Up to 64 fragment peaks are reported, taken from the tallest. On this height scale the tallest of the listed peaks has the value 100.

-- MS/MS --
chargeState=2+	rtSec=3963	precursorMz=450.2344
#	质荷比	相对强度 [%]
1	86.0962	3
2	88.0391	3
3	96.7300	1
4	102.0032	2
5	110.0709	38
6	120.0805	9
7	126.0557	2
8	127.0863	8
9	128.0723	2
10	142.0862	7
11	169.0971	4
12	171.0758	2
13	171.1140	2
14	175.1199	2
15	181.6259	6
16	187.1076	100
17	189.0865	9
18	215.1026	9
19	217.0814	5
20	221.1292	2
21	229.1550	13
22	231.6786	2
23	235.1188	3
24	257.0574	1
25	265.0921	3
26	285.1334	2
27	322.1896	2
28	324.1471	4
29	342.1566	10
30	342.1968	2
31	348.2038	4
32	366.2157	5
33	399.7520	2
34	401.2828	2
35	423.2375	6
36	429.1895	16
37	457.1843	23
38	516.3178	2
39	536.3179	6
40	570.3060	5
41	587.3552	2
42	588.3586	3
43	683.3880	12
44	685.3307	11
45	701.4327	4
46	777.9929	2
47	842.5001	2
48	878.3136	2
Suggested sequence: SEFLTFR - good
Modified residues: none
Calculated monoisotopic mass: 898.4549 Da
Matched intensity: 15%
Bond coverage: 5 of 6
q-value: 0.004
Neutral mass: 898.454 Da
Termini: one end was not made by the enzyme
Stretches of unproven order: S1-E2
Peak assignments:
175.1199	y1+ +R
322.1896	y2+ +F
423.2375	y3+ +T
536.3179	y4+ +L
683.3880	y5+ +F
342.1968	y5++
217.0814	b2+ +SE
189.0865	a2+
86.0962	imm. L/I
120.0805	imm. F

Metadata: This sample is of Arabidopsis thaliana origin. Recorded for this sample: genotype: DCS2 overexpression (YFP tag); treatment: immunoprecipitation bait DCS2 (YFP tag). Protease used: trypsin. Which instrument and fragmentation? Orbitrap Fusion and HCD.